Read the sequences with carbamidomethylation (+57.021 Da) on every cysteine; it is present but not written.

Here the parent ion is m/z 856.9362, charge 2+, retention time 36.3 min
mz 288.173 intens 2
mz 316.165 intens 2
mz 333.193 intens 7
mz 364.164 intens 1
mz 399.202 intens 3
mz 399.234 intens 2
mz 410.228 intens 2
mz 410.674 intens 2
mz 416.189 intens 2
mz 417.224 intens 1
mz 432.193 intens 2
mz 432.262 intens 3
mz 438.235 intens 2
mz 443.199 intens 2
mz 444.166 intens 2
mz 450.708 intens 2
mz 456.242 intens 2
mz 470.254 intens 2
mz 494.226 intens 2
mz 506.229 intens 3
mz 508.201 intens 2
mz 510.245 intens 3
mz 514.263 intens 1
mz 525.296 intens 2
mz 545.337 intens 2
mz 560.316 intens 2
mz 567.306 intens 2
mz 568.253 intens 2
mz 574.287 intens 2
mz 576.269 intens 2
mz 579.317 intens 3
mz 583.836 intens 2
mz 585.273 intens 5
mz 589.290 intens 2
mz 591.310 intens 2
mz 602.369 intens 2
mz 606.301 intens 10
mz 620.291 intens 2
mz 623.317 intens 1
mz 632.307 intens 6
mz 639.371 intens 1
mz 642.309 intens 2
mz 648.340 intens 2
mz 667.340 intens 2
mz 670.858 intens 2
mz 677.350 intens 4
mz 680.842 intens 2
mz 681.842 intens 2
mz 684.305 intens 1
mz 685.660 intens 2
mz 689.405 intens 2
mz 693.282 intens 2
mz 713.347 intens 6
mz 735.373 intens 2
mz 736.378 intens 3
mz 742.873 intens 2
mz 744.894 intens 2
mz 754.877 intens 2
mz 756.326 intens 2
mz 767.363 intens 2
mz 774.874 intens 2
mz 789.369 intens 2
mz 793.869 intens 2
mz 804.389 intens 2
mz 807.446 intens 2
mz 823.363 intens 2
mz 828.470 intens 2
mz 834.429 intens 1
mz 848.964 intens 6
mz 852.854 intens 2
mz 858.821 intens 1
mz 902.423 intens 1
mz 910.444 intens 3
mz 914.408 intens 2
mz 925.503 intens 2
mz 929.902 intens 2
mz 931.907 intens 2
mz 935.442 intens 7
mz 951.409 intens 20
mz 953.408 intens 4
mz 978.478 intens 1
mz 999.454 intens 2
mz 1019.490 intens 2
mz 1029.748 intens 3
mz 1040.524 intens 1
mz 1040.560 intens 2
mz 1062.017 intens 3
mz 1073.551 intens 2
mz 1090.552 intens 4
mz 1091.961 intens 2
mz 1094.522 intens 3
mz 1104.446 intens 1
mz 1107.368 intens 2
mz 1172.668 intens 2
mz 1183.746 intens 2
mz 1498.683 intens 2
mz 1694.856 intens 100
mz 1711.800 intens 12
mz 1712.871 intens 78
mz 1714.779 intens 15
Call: QPFHIAGSDASGIVWK
Assignment confidence: 90%
PTMs: none; Molecular formula: C79H117N21O22; Monoisotopic mass: 1711.8682 Da; Backbone bonds with an ion: 9 of 15; Precursor neutral mass: 1711.858 Da; Order not shown by the fragments: Q1-F3, A6-S8, D9-A10, W15-K16
Assignments: y2-NH3+ 316.165; y2+ 333.193; y3+ 432.262; y8++ 438.235; b4+ 510.245; y4+ 545.337; b12-NH3++ 576.269; y5+ 602.369; b5-NH3+ 606.301; b13-H2O++ 632.307; y13++ 670.858; b6-NH3+ 677.350; b14-H2O++ 681.842; y6+ 689.405; y14-H2O++ 735.373; b15-H2O++ 774.874; b9-H2O+ 935.442; y11+ 1090.552; p+ 1712.871

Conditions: Biological source: Caulobacter vibrioides NA1000. The sample: strain: NA1000; material: whole cells. Protein digestion was performed with trypsin. Instrument for these spectra: timsTOF Pro.